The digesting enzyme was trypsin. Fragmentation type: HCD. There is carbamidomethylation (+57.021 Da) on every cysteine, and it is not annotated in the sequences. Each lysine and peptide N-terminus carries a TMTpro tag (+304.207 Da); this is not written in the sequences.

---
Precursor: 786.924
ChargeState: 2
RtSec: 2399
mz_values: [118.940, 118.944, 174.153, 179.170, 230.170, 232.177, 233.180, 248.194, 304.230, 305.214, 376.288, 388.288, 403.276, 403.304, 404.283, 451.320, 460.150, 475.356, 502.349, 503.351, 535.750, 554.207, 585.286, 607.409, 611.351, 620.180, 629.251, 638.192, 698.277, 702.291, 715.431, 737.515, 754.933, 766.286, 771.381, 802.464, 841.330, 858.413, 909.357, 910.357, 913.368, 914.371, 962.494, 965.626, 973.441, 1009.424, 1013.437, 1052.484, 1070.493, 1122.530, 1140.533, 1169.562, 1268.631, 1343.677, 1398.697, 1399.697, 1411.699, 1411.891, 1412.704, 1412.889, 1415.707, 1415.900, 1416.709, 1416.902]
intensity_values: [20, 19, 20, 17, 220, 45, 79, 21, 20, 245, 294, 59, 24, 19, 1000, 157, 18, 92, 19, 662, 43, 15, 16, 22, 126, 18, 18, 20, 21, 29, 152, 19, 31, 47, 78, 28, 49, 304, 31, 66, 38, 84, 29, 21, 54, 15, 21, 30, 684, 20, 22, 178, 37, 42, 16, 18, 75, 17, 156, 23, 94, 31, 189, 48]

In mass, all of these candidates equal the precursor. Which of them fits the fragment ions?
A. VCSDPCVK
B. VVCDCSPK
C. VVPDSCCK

Pick C, VVPDSCCK. Counting the matched b and y ions gives 5 for A, 8 for B and 15 for C.

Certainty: near certain
Labelled peaks: cleaved tag (305.214), a1+ (376.288), b1+ (404.283), y1+ (451.320), int(PDSC) (460.150), a2+ (475.356), b2+ (503.351), y6++ (535.750), y7++ (585.286), y2+ (611.351), int(PDSCC) (620.180), b4+ (715.431), y3+ (771.381), b5+ (802.464), y4+ (858.413), b6+ (962.494), y5+ (973.441), y6-H2O+ (1052.484), y6+ (1070.493), b7+ (1122.530), y7+ (1169.562)